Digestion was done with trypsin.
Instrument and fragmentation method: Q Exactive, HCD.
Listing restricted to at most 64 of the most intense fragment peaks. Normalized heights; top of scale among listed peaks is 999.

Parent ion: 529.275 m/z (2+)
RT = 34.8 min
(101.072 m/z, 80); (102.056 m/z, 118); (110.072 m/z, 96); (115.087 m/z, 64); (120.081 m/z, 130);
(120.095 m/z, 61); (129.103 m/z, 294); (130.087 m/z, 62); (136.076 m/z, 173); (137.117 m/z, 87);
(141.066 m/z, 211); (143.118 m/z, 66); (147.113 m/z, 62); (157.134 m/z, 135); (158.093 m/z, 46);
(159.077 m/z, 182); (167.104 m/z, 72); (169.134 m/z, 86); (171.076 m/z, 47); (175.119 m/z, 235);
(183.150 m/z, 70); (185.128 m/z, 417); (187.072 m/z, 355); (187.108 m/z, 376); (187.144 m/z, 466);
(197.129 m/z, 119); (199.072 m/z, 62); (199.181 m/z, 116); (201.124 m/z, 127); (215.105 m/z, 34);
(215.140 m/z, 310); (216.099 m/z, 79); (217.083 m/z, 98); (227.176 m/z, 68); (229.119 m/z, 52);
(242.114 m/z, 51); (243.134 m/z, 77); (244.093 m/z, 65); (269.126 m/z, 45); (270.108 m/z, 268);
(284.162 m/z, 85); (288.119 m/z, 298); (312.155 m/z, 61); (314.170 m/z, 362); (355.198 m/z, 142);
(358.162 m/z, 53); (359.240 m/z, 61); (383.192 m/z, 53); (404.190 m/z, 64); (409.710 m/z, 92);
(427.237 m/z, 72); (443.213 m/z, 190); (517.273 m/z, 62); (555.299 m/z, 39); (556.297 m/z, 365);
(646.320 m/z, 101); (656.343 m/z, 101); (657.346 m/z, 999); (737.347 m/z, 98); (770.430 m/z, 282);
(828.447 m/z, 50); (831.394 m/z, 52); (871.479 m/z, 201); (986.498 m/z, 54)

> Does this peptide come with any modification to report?
Yes, this peptide carries a heavy SILAC label on R9.

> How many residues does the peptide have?
Residues: 9.

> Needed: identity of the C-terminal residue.
The residue is arginine (R).

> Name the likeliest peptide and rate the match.
- ADTLTLEER[+10.0083] - 99%

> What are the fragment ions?
102.056 [imm. E], 159.077 [a2], 185.128 [y1], 187.072 [b2], 187.144 [int(TL-CO)], 197.129 [int(TL-H2O)], 199.072 [int(DT-H2O)], 215.140 [int(TL)], 217.083 [int(DT)], 243.134 [int(LE)], 270.108 [b3-H2O], 288.119 [b3], 314.170 [y2], 383.192 [b4-H2O], 427.237 [y7-H2O^2], 443.213 [y3], 556.297 [y4], 657.346 [y5], 770.430 [y6], 871.479 [y7], 986.498 [y8]